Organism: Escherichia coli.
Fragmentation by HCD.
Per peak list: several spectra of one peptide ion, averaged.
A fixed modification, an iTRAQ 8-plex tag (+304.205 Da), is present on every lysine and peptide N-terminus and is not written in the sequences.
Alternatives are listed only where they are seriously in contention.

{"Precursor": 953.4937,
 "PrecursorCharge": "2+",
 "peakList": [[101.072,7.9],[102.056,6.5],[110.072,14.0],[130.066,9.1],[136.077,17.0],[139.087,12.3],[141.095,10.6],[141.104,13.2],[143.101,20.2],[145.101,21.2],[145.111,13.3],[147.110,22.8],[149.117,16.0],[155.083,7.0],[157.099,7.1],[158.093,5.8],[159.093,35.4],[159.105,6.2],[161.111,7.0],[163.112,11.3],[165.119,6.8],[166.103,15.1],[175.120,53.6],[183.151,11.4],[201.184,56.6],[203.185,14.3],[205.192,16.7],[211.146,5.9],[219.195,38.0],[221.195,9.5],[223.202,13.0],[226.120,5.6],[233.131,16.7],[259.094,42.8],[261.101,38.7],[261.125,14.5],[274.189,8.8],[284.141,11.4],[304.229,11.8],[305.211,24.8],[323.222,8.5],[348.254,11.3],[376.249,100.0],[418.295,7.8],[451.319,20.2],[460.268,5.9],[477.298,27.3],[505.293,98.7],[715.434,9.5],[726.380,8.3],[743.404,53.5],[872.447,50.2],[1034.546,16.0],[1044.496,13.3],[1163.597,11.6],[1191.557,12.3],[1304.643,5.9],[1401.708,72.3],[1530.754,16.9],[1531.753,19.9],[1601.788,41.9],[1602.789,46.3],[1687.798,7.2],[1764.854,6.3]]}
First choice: AEPLFGDEPWWVR
Assignment confidence: confident
Mods: only the fixed ones
Molecular formula: C84[13C]7H128N21[15N]O23
Calculated mass: 1904.9728 Da
Explained intensity: 52%
Bond coverage: 10 of 12
Source protein: Selenocysteine-specific elongation factor (selB, P14081)
Residues: 498-510
Order not shown by the fragments: G6-D7, P9-W10
Peak annotations: immonium E 102.06, y1-NH3 158.09, immonium W 159.09, y1 175.12, internal PL-CO 183.15, internal PL 211.15, y2 274.19, internal PW 284.14, cleaved tag 305.21, a1 348.25, b1 376.25, y3 460.27, a2 477.30, b2 505.29, b4 715.43, y5-NH3 726.38, y5 743.40, y6 872.45, b7 1034.55, y8 1044.50, b8 1163.60, y9 1191.56, y10 1304.64, y11 1401.71, y12 1530.75, y12 M+1 1531.75